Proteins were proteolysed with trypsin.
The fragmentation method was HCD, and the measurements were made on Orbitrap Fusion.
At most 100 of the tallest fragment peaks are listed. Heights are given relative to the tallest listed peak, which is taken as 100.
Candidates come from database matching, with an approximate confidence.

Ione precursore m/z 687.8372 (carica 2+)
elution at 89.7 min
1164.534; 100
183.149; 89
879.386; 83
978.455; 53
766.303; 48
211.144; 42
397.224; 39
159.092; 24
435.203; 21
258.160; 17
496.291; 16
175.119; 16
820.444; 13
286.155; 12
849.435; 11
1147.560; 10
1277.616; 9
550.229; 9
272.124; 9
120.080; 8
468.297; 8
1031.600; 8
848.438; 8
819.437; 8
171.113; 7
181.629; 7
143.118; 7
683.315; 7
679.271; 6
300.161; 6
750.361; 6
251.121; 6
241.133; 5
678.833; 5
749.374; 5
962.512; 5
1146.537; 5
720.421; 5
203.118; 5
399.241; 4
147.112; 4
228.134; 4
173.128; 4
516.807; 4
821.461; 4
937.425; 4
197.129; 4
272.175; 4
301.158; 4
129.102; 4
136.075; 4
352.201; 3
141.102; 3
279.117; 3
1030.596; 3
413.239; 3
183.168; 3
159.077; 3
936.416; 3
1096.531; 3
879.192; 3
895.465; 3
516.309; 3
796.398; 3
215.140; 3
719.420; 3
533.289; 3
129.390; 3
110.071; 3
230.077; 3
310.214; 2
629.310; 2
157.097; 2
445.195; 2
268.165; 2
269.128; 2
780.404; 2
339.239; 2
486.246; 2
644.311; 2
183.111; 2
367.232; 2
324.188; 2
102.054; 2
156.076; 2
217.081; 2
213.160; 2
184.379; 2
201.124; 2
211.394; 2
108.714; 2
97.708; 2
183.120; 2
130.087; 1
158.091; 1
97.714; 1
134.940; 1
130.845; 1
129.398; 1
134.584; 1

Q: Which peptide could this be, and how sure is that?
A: PIWVISEDMER (secure, 99%)

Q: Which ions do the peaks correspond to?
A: y9 (1164.53), a2 (183.15), y7 (879.39), y8 (978.46), y6 (766.30), b2 (211.14), b3 (397.22), W immonium (159.09), y3 (435.20), WV-CO internal (258.16), b4 (496.29), y1 (175.12), WV internal (286.16), y10 (1277.62), y4 (550.23), a4 (468.30), y5 (679.27), precursor-H2O²⁺ (678.83), IWV internal (399.24), IS-CO internal (173.13), ISED internal (445.20), IS-H2O internal (183.11), E immonium (102.05), SE internal (217.08), VI internal (213.16), IS internal (201.12), y1-NH3 (158.09)

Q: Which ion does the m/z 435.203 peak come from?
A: Peak m/z 435.203 -> y3: the last 3 residues (MER), charge 1+.

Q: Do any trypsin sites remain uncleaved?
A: Zero.